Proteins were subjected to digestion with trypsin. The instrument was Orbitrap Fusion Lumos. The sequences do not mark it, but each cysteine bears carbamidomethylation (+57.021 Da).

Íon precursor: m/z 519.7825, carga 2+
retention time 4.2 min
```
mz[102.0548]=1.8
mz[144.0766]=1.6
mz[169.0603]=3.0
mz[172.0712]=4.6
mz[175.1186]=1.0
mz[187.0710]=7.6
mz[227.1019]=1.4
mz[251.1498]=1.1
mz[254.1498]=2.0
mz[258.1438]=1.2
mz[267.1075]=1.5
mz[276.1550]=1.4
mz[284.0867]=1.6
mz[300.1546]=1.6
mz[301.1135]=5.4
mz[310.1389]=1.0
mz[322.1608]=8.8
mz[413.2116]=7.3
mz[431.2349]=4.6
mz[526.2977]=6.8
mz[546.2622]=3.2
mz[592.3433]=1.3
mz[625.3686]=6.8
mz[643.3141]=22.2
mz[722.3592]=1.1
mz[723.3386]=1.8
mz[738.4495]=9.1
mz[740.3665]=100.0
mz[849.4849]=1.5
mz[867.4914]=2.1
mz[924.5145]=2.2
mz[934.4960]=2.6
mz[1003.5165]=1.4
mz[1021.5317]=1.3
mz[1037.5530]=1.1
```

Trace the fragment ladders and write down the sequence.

With a charge of 2+, the precursor at m/z 519.7825 amounts to 1037.550 Da as a neutral molecule.

y series, C-terminal end first, starting from the mass of water plus a proton (19.018):
y2 276.1550: +257.1372 = a gap that may be E + K, or R + T (this step gives no order)
y3 413.2116: +137.0566 = H
y4 526.2977: +113.0861 = L/I
y5 625.3686: +99.0709 = V
y6 738.4495: +113.0809 = L/I
y7 867.4914: +129.0419 = E
y8 924.5145: +57.0231 = G
MH+ - last y ion: 114.04 = N

The b series is read from the N-terminus and starts from a proton (1.007):
b2 172.0712: +171.0639 = a gap that may be G + N (this step gives no order)
b3 301.1135: +129.0423 = E

Putting the steps together: NGELVLH{257.1372}. This is not a full sequence. Mass does not tell L from I, so L stands for either.

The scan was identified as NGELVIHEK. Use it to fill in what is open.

EK accounts for the 257.1372 gap (calc. 257.138).
Its calculated mass is 1037.551 Da, and the precursor gives 1037.550.

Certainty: 99%
Peak identities:
  276.1550 y2 +EK
  413.2116 y3 +H
  526.2977 y4 +I
  625.3686 y5 +V
  738.4495 y6 +L
  867.4914 y7 +E
  924.5145 y8 +G
  172.0712 b2 +NG
  301.1135 b3 +E
  258.1438 y2-H2O
  849.4849 y7-H2O
  284.0867 b3-NH3
  144.0766 a2
  300.1546 internal GEL
  102.0548 E immonium